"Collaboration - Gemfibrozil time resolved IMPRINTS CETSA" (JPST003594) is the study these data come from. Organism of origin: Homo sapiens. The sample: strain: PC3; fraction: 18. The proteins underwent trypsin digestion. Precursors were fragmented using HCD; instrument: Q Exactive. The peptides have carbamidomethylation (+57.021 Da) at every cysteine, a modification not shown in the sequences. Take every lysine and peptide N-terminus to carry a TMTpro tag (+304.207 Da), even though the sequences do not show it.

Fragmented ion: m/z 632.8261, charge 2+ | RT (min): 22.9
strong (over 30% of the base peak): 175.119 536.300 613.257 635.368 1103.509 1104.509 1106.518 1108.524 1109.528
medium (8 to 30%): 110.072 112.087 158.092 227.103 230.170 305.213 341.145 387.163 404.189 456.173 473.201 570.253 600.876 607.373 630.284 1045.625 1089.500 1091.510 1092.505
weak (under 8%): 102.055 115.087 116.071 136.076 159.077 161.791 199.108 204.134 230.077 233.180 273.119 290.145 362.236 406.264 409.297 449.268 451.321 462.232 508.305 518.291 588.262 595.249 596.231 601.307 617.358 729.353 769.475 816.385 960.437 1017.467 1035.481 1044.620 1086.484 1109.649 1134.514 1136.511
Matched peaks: 175.12 y_1 +R, 290.15 y_2 +D, 404.19 y_3 +N, 630.28 y_5 +PE, 729.35 y_6 +V, 816.39 y_7 +S, 362.24 b_1 +G, 449.27 b_2 +S, 536.30 b_3 +S, 635.37 b_4 +V, 158.09 y_1-NH3, 273.12 y_2-NH3, 387.16 y_3-NH3, 613.26 y_5-NH3, 518.29 b_3-H2O, 617.36 b_4-H2O, 508.31 a_3, 607.37 a_4, 341.15 int. PEN, 456.17 int. PEND, 102.06 imm. E, 112.09 imm. R-NH3, 305.21 whole tag
What it could be: {"GSSVPENDR": "near certain, 99%"}
Modifications: only the fixed ones; Formula: C45[13C]7H86N14[15N]2O20; Mass error: -0.3 ppm; Matched intensity: 44%; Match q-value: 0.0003; Source protein: Mitogen-activated protein kinase kinase kinase 4 (MAP3K4, Q9Y6R4); Location: 1226-1234; Organism: Homo sapiens; Neutral mass: 1263.638 Da